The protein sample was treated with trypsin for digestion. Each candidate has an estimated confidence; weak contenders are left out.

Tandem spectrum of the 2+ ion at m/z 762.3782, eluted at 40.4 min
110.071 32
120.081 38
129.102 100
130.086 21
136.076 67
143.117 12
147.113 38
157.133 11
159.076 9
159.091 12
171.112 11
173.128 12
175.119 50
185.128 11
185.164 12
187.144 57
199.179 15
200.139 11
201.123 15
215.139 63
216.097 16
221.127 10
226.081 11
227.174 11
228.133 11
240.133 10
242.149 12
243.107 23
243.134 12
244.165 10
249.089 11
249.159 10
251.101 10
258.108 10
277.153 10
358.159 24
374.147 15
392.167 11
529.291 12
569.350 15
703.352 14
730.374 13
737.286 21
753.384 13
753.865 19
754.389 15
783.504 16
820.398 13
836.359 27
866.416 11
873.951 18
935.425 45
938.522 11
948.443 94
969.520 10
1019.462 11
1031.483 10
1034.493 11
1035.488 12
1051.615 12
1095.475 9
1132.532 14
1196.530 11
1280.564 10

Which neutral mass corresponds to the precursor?
From (m/z − 1.00728) × 2 we get 1522.742 Da.

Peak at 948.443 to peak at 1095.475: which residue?
Observed difference: 147.032. Matching residue: methionine (M) with oxidation. Residue mass: 147.035.

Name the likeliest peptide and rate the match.
TILTM(ox)PETMSVER
Est. probability: 99%

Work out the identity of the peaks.
y1 +R 175.12
y8 948.44
y9 +M(ox) 1095.48
y10 +T 1196.53
b2 +TI 215.14
b9 1034.49
y9-CH4SO 1031.48
y10-CH4SO 1132.53
a2 187.14
precursor-CH4SO(2+) 730.37
precursor-NH3(2+) 753.87
b9 isotope 1035.49

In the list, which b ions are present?
b2 and b9.

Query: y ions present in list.
y1, y8, y9 and y10.

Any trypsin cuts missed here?
Count: 0.